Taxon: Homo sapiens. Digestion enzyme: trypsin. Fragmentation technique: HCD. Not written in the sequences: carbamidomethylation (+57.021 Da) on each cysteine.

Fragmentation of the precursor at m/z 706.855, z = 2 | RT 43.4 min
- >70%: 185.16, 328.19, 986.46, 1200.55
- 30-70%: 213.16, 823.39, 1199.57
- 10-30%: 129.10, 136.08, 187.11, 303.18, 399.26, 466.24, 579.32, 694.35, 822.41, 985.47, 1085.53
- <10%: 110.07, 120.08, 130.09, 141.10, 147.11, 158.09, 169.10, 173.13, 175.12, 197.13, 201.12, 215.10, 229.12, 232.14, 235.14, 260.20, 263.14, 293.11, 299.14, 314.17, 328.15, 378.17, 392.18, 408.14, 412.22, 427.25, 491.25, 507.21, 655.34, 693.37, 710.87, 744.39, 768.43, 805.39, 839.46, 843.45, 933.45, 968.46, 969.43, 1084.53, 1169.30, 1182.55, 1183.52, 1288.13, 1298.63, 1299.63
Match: IVDVYEN(deam)LYAGR
Match confidence: 0.99
Modified residues: deamidation on N7
Theoretical neutral mass: 1411.6983 Da
Matched intensity: 79%
Backbone bonds with an ion: 10 of 11
Taxon: Homo sapiens
Observed mass: 1411.695 Da
Stretches of unproven order: I1-V2
Ion assignments: 136.08 immonium Y, 158.09 y1-17, 175.12 y1, 185.16 a2, 187.11 VD-28 internal, 201.12 N(deam)L-28 internal, 213.16 b2, 215.10 VD internal, 229.12 N(deam)L internal, 232.14 y2, 235.14 VY-28 internal, 263.14 VY internal, 293.11 YE internal, 303.18 y3, 314.17 VDV internal, 328.19 b3, 378.17 DVY internal, 392.18 VYE internal, 399.26 a4, 408.14 YEN(deam) internal, 427.25 b4, 466.24 y4, 507.21 DVYE internal, 579.32 y5, 694.35 y6, 823.39 y7, 969.43 y8-17, 986.46 y8, 1085.53 y9, 1182.55 y10-18, 1183.52 y10-17, 1200.55 y10